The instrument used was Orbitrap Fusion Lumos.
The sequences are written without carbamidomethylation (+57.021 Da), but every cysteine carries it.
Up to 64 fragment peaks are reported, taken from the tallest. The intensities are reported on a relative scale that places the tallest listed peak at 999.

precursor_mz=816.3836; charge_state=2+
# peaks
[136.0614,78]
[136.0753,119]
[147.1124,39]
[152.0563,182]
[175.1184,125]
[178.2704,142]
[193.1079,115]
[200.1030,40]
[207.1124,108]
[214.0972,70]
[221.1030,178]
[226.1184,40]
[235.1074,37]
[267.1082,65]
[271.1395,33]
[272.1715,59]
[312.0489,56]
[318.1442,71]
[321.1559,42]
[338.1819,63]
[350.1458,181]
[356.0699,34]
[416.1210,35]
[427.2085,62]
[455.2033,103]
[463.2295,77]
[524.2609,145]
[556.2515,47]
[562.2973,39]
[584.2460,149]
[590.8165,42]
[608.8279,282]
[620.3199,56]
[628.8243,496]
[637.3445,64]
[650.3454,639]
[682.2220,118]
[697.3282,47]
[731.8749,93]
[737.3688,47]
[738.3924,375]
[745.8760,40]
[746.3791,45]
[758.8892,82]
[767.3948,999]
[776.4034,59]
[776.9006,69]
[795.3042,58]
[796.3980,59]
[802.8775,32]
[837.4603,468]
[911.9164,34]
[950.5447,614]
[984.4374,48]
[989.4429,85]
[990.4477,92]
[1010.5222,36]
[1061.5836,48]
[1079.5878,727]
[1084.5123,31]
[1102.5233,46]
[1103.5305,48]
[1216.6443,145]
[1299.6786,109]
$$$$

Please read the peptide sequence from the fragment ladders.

At charge 2+, a precursor m/z of 816.3836 gives a neutral mass of 1630.753 Da.

Stepping through the y ions from the C-terminus, beginning from water plus a proton (19.018):
y1 175.1184: +156.1006 = R
y2 338.1819: +163.0635 = Y
y3 524.2609: +186.0790 = W
y4 637.3445: +113.0836 = L/I
y5 738.3924: +101.0479 = T
y6 837.4603: +99.0679 = V
y7 950.5447: +113.0844 = L/I
y8 1079.5878: +129.0431 = E
y9 1216.6443: +137.0565 = H
Subtracting the last y ion from MH+: 415.12 = a gap (residues unknown)

We read the b series from the N-terminus, starting from a proton (1.007):
b2 235.1074: +234.1001 = a mass that would fit A + Y, or F + S, or H + P
b3 416.1210: +181.0136 = T(+79.97)
b5 682.2220: +266.1010 = a mass that would fit E + H
b6 795.3042: +113.0822 = L/I

So far the sequence reads [234.1001 Da]T(ph)HELVTLWYR, with masses in place of the unread parts. Each L may be isoleucine.

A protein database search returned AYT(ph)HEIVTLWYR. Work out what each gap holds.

- AY: calculated 234.100, observed 234.1001
Total: 1630.754 Da calculated, 1630.753 Da from the precursor.

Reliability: 99%
Fragment ions:
136.0753: Imm-Y
175.1184: y1
207.1124: a2
235.1074: b2
267.1082: int HE
318.1442: b3-98
321.1559: y2-17
338.1819: y2
350.1458: int WY
416.1210: b3
455.2033: b4-98
463.2295: int LWY
524.2609: y3
584.2460: b5-98
608.8279: y9^2+
620.3199: y4-17
637.3445: y4
650.3454: y10-98^2+
682.2220: b5
697.3282: b6-98
731.8749: y11-98^2+
738.3924: y5
767.3948: prec-98^2+
795.3042: b6
796.3980: b7-98
837.4603: y6
950.5447: y7
1010.5222: b9-98
1061.5836: y8-18
1079.5878: y8
1216.6443: y9
1299.6786: y10-98